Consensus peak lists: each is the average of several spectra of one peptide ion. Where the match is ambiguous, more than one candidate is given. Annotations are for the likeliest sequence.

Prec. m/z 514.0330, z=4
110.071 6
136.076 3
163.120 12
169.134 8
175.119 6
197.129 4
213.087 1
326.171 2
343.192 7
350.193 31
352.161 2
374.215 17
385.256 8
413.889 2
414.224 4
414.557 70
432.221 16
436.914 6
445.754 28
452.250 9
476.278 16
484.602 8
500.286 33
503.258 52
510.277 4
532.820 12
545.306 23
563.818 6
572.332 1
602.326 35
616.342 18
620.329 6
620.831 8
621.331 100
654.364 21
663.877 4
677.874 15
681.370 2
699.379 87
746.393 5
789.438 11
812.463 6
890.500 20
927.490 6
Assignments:
175.12,y1+
374.22,y3+
503.26,y4+
602.33,y5+
699.38,y6+
350.19,y6++
812.46,y7+
927.49,y8+
890.50,b5+
445.75,b5++
343.19,b6+++
563.82,b7++
621.33,b8++
414.56,b8+++
677.87,b9++
452.25,b9+++
484.60,b10+++
681.37,y6-H2O+
169.13,internal-PV-CO
197.13,internal-PV
326.17,internal-DIP
352.16,internal-HVD
110.07,Imm-H
Suggested sequence: (+144.10)-K(+144.10)IC(+57.02)AEHVDIPVEAQR
Est. probability: 0.99
Close rivals: nothing close
Modified residues: an iTRAQ 4-plex tag on the N-terminus, an iTRAQ 4-plex tag on K1 and carbamidomethylation on C3

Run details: Species sampled: Plasmodium falciparum. Fragmentation type: HCD.